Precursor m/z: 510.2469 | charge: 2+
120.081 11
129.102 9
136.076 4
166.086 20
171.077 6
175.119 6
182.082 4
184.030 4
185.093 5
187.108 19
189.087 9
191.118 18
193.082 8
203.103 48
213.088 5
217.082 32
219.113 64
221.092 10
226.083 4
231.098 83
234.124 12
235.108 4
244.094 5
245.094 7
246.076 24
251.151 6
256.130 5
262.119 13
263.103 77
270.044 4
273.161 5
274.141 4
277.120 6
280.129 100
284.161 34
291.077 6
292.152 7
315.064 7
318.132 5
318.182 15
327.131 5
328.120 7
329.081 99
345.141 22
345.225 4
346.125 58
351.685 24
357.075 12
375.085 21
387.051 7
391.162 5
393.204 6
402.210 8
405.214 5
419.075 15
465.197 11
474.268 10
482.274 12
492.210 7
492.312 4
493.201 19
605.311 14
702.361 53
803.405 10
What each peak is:
y1 175.119
a2 189.087
b2 217.082
b3 318.132
y3 345.225
y6++ 351.685
y7-H2O++ 393.204
y7++ 402.210
y4 474.268
y5 605.311
y6 702.361
y7 803.405
ID: TDTPMEVAR
Confidence: very high, 99%
Mods: none | Theoretical neutral mass: 1018.4753 Da | Share of listed intensity explained: 16% | Cleavages seen: 6 of 8 | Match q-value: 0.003 | Measured neutral mass: 1018.479 Da

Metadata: The sample: organism: Desulfofundulus kuznetsovii; strain: TPOSR; material: cells; genotype: wild type; treatment: electron donor: butanol; dose: 5 mM; medium: sulfate basal medium with cobalt and vitamin B12; time: mid-exponential phase; setting: 55 °C. Enzyme: trypsin. Acquisition details: instrument Orbitrap Exploris 480, fragmentation HCD.